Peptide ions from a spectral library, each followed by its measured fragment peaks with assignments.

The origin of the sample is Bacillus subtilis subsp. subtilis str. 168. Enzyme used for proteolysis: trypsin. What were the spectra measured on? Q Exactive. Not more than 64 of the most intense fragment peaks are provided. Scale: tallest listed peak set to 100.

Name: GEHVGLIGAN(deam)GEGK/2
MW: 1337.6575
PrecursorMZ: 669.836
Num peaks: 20
110.072 50 imm(H)
129.103 42 y1-18
130.087 11 y1-17
147.113 30 y1
173.129 9
175.120 17
204.135 33 y2
209.140 19 int(HV-28)
237.134 13 int(HV)
306.120 30 b3-18
324.130 100 b3
342.197 9
390.200 26 y4
395.203 10 a4
423.198 23 b4
505.226 34 y5
576.809 19 y12(2+)
633.280 15 y7
685.367 32
916.476 45 y10
Estimated probability: 98%

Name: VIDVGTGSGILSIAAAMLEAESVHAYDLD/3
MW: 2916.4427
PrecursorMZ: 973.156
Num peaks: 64
104.053 17 imm(M)
110.071 14 imm(H)
136.076 20 imm(Y)
159.092 40
171.112 9 int(GI)
185.165 73 a2
187.107 12 int(SV)
201.124 93 int(LS)
209.104 22 int(HA)
213.160 77 b2
215.139 11 int(LE-28)
217.136 11 int(ML-28)
228.135 12
229.118 55 y2-18
243.135 20 int(LE)
244.091 9
245.132 9 int(ML)
247.129 45 y2
295.165 10
305.181 13
328.186 100 b3
373.134 11
395.205 10 int(SVHA)
399.260 21 a4
427.255 21 b4
486.218 11
487.190 24 int(HAYD)
524.245 17
558.270 11
567.311 13 b6-18
600.293 14
657.342 10
673.297 13
715.308 9 y6-18
733.314 53 y6
768.402 10
786.389 17 b9
787.396 26
800.414 10
873.375 22
881.466 10 b10-18
887.406 9
889.498 12
899.484 19 b10
919.411 27 y8
968.459 14
990.539 16
1002.412 22
1012.562 9 b11
1048.468 15 y9
1061.583 26
1081.585 44 b12-18
1099.598 19 b12
1115.506 24
1119.502 29 y10
1194.670 38 b13-18
1246.540 18
1248.539 35 y11
1283.721 62 b14
1317.588 15
1354.756 29 b15
1361.617 30 y12
1425.786 22 b16
1459.663 9
Estimated probability: 99%

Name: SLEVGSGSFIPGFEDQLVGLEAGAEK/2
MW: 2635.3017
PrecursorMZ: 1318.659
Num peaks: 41
120.081 4 imm(F)
147.113 3 y1
161.378 2
173.129 7 a2
201.123 11 b2
229.120 2 int(EV)
258.146 2 y2-18
280.633 3
330.166 14 b3
355.161 2
372.309 2
404.215 5 y4
418.178 2
429.235 4 b4
436.187 3
468.247 2 b5-18
475.251 8 y5
481.216 2
517.240 2
583.937 2
604.296 7 y6
630.317 2 b7
699.336 5 b8-18
717.352 3 b8
774.403 27 y8
787.373 6
828.387 5
830.914 3
846.402 13 b9-18
864.419 3 b9
873.473 5 y9
886.440 4
959.484 3 b10-18
986.560 4 y10
1056.531 2 b11-18
1185.572 3
1256.634 3
1257.602 2
1659.376 2
1659.823 100 y16
1661.817 11
Estimated probability: 99%